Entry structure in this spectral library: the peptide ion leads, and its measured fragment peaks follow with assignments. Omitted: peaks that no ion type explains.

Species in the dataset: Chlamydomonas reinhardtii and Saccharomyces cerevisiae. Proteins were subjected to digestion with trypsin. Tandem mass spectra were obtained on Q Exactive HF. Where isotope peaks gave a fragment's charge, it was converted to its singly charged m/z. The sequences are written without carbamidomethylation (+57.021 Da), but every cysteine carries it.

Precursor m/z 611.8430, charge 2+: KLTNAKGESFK
mz=101.1077 int=4 a1; mz=102.0551 int=5 imm(E); mz=129.1025 int=100 y1-H2O; mz=130.0866 int=7 y1-NH3;
mz=147.1128 int=16 y1; mz=242.1863 int=6 b2; mz=381.2129 int=7 y3; mz=567.2795 int=10 y5;
mz=695.3746 int=5 y6; mz=766.4116 int=4 y7; mz=880.4544 int=5 y8; mz=981.5009 int=34 y9;
mz=1076.5732 int=6 b10; mz=1094.5826 int=8 y10
Probability correct: 99%

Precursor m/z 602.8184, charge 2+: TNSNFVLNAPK
mz=84.0814 int=19 imm(K-NH3); mz=86.0970 int=100 imm(L/I); mz=120.0811 int=23 imm(F); mz=129.1024 int=68 y1-H2O;
mz=130.0868 int=11 y1-NH3; mz=147.1129 int=21 y1; mz=216.0991 int=31 b2; mz=244.1655 int=32 y2;
mz=315.2041 int=10 y3; mz=429.2467 int=12 y4; mz=542.3287 int=25 y5; mz=641.4022 int=13 y6;
mz=776.4068 int=17 b7; mz=989.5374 int=11 y9
Probability correct: 99%

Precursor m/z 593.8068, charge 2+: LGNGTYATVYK
mz=84.0813 int=23 imm(K-NH3); mz=86.0970 int=100 imm(L/I); mz=87.0560 int=12 imm(N); mz=129.1025 int=56 y1-H2O;
mz=130.0864 int=11 y1-NH3; mz=136.0759 int=31 imm(Y); mz=143.1177 int=12 a2; mz=147.1129 int=32 y1;
mz=171.1128 int=18 b2; mz=310.1771 int=21 y2; mz=510.2940 int=10 y4; mz=581.3310 int=10 y5;
mz=744.3956 int=21 y6; mz=902.4659 int=9 y8; mz=1073.5237 int=16 y10
Probability correct: 99%

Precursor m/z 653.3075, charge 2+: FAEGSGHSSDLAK
mz=102.0553 int=15 imm(E); mz=110.0717 int=13 imm(H); mz=120.0810 int=100 imm(F); mz=129.1025 int=89 y1-H2O;
mz=130.0865 int=30 y1-NH3; mz=147.1126 int=78 y1; mz=191.1183 int=88 a2; mz=201.1248 int=12 y2-NH3;
mz=218.1505 int=25 y2; mz=219.1130 int=78 b2; mz=229.1183 int=9 internal DL; mz=331.2337 int=25 y3;
mz=533.2941 int=13 y5; mz=620.3240 int=26 y6; mz=686.2901 int=11 b7; mz=757.3898 int=13 y7;
mz=814.4074 int=24 y8; mz=901.4350 int=13 y9; mz=958.4583 int=74 y10; mz=975.3745 int=10 b10;
mz=1069.4889 int=43 y11-H2O; mz=1087.5026 int=62 y11; mz=1158.5349 int=54 y12; mz=1305.6031 int=82 p
Probability correct: 99%